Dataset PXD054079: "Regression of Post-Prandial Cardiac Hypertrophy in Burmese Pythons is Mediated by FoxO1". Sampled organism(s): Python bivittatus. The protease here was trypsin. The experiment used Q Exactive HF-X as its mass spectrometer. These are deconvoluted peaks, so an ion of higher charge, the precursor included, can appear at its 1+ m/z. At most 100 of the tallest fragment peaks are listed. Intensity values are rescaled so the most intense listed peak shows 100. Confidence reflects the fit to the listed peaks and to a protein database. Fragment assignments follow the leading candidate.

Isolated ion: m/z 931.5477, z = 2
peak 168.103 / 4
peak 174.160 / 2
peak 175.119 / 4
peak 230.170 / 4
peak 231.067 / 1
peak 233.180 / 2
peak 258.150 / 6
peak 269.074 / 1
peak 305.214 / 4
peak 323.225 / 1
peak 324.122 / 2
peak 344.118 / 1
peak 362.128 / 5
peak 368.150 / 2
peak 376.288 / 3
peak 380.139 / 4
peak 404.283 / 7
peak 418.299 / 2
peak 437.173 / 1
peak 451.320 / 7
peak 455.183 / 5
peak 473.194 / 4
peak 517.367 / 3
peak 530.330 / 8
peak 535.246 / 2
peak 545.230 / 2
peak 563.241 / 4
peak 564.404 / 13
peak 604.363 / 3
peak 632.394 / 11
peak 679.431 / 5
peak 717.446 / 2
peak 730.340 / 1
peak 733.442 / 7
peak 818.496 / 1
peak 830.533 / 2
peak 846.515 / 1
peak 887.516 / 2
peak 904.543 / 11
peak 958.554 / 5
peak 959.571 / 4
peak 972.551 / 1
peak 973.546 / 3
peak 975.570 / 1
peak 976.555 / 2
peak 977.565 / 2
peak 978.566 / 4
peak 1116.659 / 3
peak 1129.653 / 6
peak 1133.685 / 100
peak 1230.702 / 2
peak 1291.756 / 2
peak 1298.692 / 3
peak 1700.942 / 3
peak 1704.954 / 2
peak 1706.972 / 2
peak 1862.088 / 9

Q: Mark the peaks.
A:
ion	m/z
y2	564.404
y5	904.543
b3	632.394
precursor	1862.088
b1	404.283
y1	451.320
b4	733.442
y8	1129.653
y3	679.431
b7	958.554
whole tag	305.214
b2	517.367
a1	376.288
b10	1298.692
y9	1230.702
b6	887.516

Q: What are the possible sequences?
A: (+304.21)-VLDTPGAPQN(+0.98)LK(+304.21)
Probability: 0.98

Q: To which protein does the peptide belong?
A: Titin (TTN, A0A9F5I8Y1), residues 21242 to 21253.

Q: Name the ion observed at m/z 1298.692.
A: The ion b10 accounts for m/z 1298.692: the first 10 residues (VLDTPGAPQN), charge 1+.

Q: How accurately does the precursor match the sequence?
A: A theoretical m/z of 931.5476 puts the error at +0.1 ppm.